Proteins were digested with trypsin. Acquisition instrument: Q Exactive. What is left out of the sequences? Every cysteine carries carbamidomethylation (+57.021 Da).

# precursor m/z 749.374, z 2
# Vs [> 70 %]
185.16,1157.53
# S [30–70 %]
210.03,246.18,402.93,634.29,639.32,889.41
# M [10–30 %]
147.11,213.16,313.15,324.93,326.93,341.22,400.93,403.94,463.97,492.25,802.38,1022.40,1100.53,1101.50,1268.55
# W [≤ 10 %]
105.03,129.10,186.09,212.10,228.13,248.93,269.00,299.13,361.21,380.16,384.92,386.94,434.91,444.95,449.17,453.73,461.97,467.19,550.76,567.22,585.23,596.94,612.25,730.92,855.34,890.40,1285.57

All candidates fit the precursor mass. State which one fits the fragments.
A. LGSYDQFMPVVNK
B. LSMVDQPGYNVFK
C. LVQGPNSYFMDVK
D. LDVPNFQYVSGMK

Choice C (LVQGPNSYFMDVK). Matched b and y ion counts: 1 for A, 1 for B, 11 for C and 1 for D.

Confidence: 0.99
Assignments: 147.11: y1; 246.18: y2; 361.21: y3; 492.25: y4; 639.32: y5; 802.38: y6; 889.41: y7; 550.76: y9^2; 1157.53: y10; 213.16: b2; 341.22: b3; 129.10: y1-18; 634.29: y11-18^2; 185.16: a2; 186.09: QG internal; 212.10: PN internal; 228.13: VQ internal; 299.13: PNS internal